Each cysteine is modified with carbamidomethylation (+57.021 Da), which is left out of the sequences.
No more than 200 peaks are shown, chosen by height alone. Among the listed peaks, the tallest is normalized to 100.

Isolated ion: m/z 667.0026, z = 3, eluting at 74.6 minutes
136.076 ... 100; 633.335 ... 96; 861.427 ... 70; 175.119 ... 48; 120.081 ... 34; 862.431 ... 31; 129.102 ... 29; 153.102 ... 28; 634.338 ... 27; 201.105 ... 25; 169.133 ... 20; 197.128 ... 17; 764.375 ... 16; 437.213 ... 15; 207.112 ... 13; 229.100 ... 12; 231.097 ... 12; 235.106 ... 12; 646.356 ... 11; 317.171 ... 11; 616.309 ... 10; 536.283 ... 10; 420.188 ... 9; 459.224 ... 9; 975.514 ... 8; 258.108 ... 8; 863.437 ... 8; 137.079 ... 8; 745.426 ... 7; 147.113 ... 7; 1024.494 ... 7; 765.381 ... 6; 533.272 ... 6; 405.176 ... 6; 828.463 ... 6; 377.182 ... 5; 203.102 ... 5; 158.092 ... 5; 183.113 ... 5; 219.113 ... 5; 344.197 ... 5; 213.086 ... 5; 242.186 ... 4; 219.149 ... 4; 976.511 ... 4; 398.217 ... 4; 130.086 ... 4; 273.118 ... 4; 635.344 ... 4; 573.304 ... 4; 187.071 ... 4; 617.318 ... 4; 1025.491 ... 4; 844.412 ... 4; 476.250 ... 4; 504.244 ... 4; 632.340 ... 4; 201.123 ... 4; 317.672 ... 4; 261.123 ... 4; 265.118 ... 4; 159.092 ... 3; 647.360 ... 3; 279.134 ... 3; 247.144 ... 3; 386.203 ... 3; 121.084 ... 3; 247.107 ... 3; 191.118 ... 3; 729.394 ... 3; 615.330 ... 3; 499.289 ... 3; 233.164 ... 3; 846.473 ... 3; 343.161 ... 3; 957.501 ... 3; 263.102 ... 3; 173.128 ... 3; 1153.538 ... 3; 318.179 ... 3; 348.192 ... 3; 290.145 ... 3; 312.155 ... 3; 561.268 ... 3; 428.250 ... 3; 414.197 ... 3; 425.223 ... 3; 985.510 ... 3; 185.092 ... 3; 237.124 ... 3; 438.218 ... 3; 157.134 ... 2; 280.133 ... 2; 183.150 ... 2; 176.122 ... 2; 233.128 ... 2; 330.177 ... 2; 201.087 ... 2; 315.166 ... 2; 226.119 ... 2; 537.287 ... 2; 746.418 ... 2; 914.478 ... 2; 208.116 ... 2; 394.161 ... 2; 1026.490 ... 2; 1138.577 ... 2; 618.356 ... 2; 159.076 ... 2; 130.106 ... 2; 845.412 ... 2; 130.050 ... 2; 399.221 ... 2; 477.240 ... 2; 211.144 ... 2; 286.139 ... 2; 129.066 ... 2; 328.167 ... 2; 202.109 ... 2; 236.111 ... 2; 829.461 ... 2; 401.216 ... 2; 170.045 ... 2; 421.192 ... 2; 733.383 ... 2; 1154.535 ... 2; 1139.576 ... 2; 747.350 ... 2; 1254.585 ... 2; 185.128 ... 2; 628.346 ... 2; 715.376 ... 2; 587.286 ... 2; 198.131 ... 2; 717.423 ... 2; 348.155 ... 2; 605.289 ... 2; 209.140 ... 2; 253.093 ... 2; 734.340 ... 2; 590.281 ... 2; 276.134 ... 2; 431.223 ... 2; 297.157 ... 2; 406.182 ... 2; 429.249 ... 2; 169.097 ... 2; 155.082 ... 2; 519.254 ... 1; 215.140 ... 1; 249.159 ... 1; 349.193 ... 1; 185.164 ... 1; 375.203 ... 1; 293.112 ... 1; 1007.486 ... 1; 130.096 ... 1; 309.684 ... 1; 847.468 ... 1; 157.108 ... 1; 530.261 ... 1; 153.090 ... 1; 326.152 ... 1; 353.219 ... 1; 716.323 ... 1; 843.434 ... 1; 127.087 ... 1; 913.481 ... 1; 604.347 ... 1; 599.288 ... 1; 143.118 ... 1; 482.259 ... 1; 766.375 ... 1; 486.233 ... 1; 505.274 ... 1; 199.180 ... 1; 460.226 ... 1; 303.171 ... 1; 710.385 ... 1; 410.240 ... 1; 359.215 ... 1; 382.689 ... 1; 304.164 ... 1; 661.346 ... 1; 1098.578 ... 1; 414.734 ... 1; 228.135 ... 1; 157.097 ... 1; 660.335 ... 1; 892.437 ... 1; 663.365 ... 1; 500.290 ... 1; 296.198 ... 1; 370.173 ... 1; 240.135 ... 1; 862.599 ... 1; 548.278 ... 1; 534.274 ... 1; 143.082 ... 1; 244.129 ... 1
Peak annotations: 175.119 is y1 +R, 290.145 is y2 +D, 437.213 is y3 +F, 219.113 is y3++, 536.283 is y4 +V, 633.335 is y5 +P, 317.171 is y5++, 764.375 is y6 +M, 382.689 is y6++, 861.427 is y7 +P, 431.223 is y7++, 1024.494 is y8 +Y, 1153.538 is y9 +E, 1254.585 is y10 +T, 242.186 is b2 +IK, 428.250 is b4 +GE, 499.289 is b5 +A, 646.356 is b6 +F, 745.426 is b7 +V, 846.473 is b8 +T, 975.514 is b9 +E, 1138.577 is b10 +Y, 157.108 is y1-H2O, 158.092 is y1-NH3, 273.118 is y2-NH3, 420.188 is y3-NH3, 519.254 is y4-NH3, 615.330 is y5-H2O, 616.309 is y5-NH3, 747.350 is y6-NH3, 410.240 is b4-H2O, 482.259 is b5-NH3, 628.346 is b6-H2O, 315.166 is b6-NH3++, 828.463 is b8-H2O, 414.734 is b8-H2O++, 957.501 is b9-H2O, 159.076 is int GE-CO, 169.133 is int PV-CO, 173.128 is int VT-CO, 183.113 is int VT-H2O, 187.071 is int GE, 197.128 is int PV, 201.087 is int EA, 201.105 is int PM-CO, 201.123 is int VT, 203.102 is int TE-CO, 213.086 is int TE-H2O, 219.149 is int FV-CO, 229.100 is int PM, 231.097 is int TE, 233.128 is int YP-CO, 235.106 is int FD-CO, 247.144 is int FV, 258.108 is int GEA, 261.123 is int YP, 263.102 is int FD, 265.118 is int EY-CO, 293.112 is int EY, 318.179 is int AFV, 326.152 is int PMP, 328.167 is int MPV, 344.197 is int PVF, 348.155 is int EAF, 348.192 is int FVT, 386.203 is int KGEA, 394.161 is int TEY, 405.176 is int GEAF, 425.223 is int PMPV, 459.224 is int PVFD, 120.081 is imm(F), 136.076 is imm(Y), 121.084 is imm(F) 13C, 137.079 is imm(Y) 13C, 176.122 is y1 13C, 198.131 is int PV 13C, 202.109 is int PM-CO 13C, 236.111 is int FD-CO 13C, 317.672 is y5++ 13C, 349.193 is int FVT 13C, 406.182 is int GEAF 13C, 421.192 is y3-NH3 13C, 429.249 is b4 13C, 438.218 is y3 13C, 460.226 is int PVFD 13C, 500.290 is b5 13C, 537.287 is y4 13C, 634.338 is y5 13C, 635.344 is y5 13C2, 647.360 is b6 13C, 765.381 is y6 13C, 829.461 is b8-H2O 13C, 862.431 is y7 13C, 863.437 is y7 13C2, 976.511 is b9 13C, 1025.491 is y8 13C, 1026.490 is y8 13C2, 1139.576 is b10 13C, 1154.535 is y9 13C
Match: IKGEAFVTEYPMPVFDR
Confidence: near certain
Monoisotopic mass: 1997.9921 Da | Precursor error: -3.1 ppm | Explained intensity: 76% | Order taken from the database: I1-K2, G3-E4

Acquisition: Species: Treponema denticola ATCC 35405. The sample: strain: ATCC 35405. The enzyme used for digestion was trypsin. MS used: Q Exactive.